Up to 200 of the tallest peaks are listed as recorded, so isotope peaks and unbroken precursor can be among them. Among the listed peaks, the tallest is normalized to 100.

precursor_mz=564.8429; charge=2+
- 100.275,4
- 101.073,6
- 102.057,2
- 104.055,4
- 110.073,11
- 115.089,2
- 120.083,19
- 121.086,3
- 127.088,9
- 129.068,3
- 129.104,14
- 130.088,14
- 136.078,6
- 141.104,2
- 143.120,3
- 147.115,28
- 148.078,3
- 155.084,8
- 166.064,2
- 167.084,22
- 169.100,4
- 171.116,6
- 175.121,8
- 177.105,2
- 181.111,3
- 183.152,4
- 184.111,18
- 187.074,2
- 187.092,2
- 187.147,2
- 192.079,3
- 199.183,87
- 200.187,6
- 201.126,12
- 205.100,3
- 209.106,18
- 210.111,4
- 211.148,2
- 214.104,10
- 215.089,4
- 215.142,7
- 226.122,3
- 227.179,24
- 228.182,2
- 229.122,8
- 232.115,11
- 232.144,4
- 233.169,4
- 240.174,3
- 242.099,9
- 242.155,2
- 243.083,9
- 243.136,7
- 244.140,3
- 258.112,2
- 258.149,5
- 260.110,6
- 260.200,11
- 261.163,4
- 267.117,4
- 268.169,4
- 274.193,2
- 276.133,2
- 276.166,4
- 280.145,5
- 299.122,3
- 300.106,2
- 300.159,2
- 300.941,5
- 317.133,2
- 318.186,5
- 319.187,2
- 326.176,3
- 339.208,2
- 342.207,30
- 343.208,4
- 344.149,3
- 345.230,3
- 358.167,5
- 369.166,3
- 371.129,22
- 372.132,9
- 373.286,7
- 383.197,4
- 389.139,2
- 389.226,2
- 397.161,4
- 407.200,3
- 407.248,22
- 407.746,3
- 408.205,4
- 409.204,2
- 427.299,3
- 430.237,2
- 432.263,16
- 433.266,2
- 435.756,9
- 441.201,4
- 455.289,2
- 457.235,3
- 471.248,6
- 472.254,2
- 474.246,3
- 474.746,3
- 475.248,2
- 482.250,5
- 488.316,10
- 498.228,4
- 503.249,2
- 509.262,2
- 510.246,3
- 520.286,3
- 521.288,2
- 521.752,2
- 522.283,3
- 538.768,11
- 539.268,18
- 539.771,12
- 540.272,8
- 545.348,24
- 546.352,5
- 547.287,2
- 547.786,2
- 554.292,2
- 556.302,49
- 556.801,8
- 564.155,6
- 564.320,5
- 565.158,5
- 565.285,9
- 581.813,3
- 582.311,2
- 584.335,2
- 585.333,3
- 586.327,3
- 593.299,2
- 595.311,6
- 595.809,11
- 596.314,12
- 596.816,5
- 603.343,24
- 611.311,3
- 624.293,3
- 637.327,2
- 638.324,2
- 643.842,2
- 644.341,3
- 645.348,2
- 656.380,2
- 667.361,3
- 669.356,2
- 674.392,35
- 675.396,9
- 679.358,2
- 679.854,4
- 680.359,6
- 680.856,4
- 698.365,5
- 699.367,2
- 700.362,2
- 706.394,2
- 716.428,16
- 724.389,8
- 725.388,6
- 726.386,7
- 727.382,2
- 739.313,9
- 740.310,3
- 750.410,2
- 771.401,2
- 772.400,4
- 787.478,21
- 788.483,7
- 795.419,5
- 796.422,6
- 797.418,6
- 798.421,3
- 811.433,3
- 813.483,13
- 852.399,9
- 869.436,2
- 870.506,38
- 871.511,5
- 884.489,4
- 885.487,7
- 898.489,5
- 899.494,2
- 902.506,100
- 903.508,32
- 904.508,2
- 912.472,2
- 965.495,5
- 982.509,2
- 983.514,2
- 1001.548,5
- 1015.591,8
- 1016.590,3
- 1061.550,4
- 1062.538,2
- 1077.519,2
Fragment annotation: y1 +R (175.121), y2 +G (232.144), y3 +I (345.230), y4 +S (432.263), y5 +L (545.348), y6 +E (674.392), y7 +I (787.478), y8 +D (902.506), y9 +I (1015.591), b2 +LI (227.179), b3 +D (342.207), b4 +I (455.289), b5 +E (584.335), y6-18 (656.380), y8-18 (884.489), y8-17 (885.487), a2 (199.183), a4 (427.299), internal SIG (258.149), internal DIE (358.167), internal IDIE (471.248), imm E (102.057), a2 isotope (200.187), b2 isotope (228.182), b3 isotope (343.208), y4 isotope (433.266), internal IDIE isotope (472.254), y5 isotope (546.352), y6 isotope (675.396), y7 isotope (788.483), y8 isotope (903.508), y8 2nd isotope (904.508), y9 isotope (1016.590)
Peptide: LIDIELSIGR
Reliability: high, 99%
PTMs: none
Formula: C50H89N13O16
Monoisotopic mass: 1127.6550 Da
Bond coverage: 9 of 9
Organism: Brochothrix thermosphacta
Order not shown by the fragments: none
Apparently also in the isolation window: QMGPLDDLLK (2+, m/z 565.30): y1 (147.115), b2 (260.110), y2 (260.200), b3 (317.133), y3 (373.286), y4 (488.316), y5 (603.343), y6 (716.428), y7 (813.483), y8 (870.506), y9 (1001.548)

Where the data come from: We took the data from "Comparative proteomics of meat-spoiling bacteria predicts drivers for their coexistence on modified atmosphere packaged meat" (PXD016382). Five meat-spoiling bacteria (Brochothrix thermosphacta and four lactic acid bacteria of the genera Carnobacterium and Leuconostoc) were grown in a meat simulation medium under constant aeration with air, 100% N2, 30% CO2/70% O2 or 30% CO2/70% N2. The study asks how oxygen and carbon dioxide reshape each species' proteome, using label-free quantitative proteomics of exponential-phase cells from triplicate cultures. Conditions of this sample: material: bacterial cells; medium: meat simulation medium; time: exponential growth phase. The protein sample was treated with trypsin for digestion. Instrument and fragmentation method: Q Exactive HF-X, HCD.